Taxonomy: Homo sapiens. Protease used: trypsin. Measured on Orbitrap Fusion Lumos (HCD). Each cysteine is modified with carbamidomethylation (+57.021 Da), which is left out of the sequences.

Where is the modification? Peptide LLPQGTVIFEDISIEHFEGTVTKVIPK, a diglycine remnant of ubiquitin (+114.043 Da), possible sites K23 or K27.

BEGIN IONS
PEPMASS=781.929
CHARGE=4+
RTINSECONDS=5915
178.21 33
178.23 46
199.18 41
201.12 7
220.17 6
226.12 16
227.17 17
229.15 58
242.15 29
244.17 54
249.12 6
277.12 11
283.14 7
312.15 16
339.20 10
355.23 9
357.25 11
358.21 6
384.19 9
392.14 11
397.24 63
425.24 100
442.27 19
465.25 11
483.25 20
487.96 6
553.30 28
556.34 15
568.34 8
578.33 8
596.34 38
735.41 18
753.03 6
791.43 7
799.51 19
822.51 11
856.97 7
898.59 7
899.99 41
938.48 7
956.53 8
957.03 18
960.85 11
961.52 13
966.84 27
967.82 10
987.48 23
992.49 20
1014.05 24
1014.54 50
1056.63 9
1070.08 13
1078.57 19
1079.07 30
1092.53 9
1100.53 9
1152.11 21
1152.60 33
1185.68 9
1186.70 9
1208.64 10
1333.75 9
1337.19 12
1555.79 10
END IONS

There is a fit between y2+ at 244.17 and y3+ at 357.25 and K23, and none between y2+ at 244.17 and y3+ at 357.25 and K27. site: K23 | peptide: LLPQGTVIFEDISIEHFEGTVTK(gg)VIPK.

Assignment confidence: very high, 98%
Fragment annotation: 244.17 (y2+); 357.25 (y3+); 799.51 (y6+); 1056.63 (y9+); 1185.68 (y10+); 735.41 (y12++); 899.99 (y15++); 956.53 (y16++); 1014.05 (y17++); 1078.57 (y18++); 1152.11 (y19++); 1208.64 (y20++); 1337.19 (y23++); 966.84 (y25+++); 227.17 (b2+); 822.51 (b8+); 791.43 (y13-NH3++); 961.52 (b17-H2O++); 199.18 (a2+); 283.14 (PQG internal); 339.20 (LPQ internal); 384.19 (PQGT internal); 392.14 (FED internal); 483.25 (PQGTV internal); 556.34 (TK(gg)VI internal); 596.34 (PQGTVI internal); 957.03 (y16++ M+1); 1014.54 (y17++ M+1); 1079.07 (y18++ M+1); 1152.60 (y19++ M+1)